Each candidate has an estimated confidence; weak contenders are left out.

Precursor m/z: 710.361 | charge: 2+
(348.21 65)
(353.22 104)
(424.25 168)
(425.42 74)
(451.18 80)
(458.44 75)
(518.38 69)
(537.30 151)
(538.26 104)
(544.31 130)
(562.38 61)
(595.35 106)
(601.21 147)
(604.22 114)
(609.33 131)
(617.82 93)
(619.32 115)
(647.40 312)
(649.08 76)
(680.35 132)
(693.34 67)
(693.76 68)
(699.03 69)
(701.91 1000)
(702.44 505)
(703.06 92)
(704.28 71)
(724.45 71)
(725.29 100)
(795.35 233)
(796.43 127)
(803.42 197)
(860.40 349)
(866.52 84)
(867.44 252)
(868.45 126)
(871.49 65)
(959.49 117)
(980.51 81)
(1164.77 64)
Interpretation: QQIALAAESGFER (0.90)
Modified residues: none
Elemental formula: C61H98N18O21
Explained intensity: 19%
Protein match: K Homology domain-containing protein (AB1Y20_013767, A0AB34IGE5)
Residues: 434-446
Stretches of unproven order: Q1-L5, S9-G10, F11-R13
What each peak is:
y7	795.35
b4-17	424.25
b5-17	537.30
y7 M+1	796.43
y5	595.35
b3-17	353.22
y8	866.52
y3	451.18
y6	724.45

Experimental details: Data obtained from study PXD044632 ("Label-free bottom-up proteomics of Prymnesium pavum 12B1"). In terms of species, the sample is from Prymnesium parvum. Experimental condition: strain: 12B1; material: lyophilized cell pellet; extract: tryptic peptides (urea/SDS lysate). Enzymatic digestion was performed using trypsin. Mass spectrometer Orbitrap Fusion, fragmentation CID. Fragment m/z values are accurate only to about 0.5.